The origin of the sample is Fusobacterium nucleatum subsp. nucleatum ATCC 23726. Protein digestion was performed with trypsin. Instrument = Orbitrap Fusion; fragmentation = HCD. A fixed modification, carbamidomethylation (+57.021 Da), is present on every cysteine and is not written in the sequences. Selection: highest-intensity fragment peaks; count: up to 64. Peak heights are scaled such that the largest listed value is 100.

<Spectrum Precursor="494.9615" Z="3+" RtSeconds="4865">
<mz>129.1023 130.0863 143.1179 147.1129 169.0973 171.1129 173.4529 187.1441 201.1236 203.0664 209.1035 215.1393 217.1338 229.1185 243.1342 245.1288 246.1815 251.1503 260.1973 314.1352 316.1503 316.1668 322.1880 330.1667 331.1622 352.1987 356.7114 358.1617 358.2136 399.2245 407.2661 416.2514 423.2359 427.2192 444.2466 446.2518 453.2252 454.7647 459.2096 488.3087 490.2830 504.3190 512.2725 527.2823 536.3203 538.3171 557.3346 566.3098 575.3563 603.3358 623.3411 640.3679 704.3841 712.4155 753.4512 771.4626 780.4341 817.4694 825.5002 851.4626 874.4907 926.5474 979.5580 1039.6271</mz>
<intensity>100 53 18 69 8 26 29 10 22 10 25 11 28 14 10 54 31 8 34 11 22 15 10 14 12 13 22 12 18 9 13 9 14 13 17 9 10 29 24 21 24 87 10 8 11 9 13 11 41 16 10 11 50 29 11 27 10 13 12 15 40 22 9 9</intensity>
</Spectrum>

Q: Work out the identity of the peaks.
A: y1-H2O at 129.1023, y1-NH3 at 130.0863, y1 at 147.1129, int. AP at 169.0973, int. IT-CO at 187.1441, int. DI-CO at 201.1236, int. SD at 203.0664, int. HA at 209.1035, int. IT at 215.1393, int. PF-CO at 217.1338, int. DI at 229.1185, int. PF at 245.1288, int. LH at 251.1503, y2 at 260.1973, b3-NH3 at 314.1352, int. SDI at 316.1503, int. APF at 316.1668, int. LHA at 322.1880, b3 at 331.1622, int. TLH at 352.1987, y6++ at 356.7114, int. PFI at 358.2136, y3 at 407.2661, a4 at 416.2514, int. TLHA at 423.2359, b4-NH3 at 427.2192, b4 at 444.2466, b8-NH3++ at 446.2518, int. HAPF at 453.2252, b8++ at 454.7647, b9++ at 490.2830, y4 at 504.3190, b5 at 557.3346, y5 at 575.3563, b11-H2O++ at 603.3358, b6-H2O at 640.3679, y6 at 712.4155, b7-H2O at 753.4512, b7 at 771.4626, y7 at 825.5002, y8 at 926.5474, b9 at 979.5580, y9 at 1039.6271

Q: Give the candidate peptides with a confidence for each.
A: KSDIITLHAPFIK (99%)
Likely interfering peptide: LGITDLEVK (2+, m/z 494.29): b2 at 171.1129, y2 at 246.1815, y4 at 488.3087, y6 at 704.3841, y7 at 817.4694, y8 at 874.4907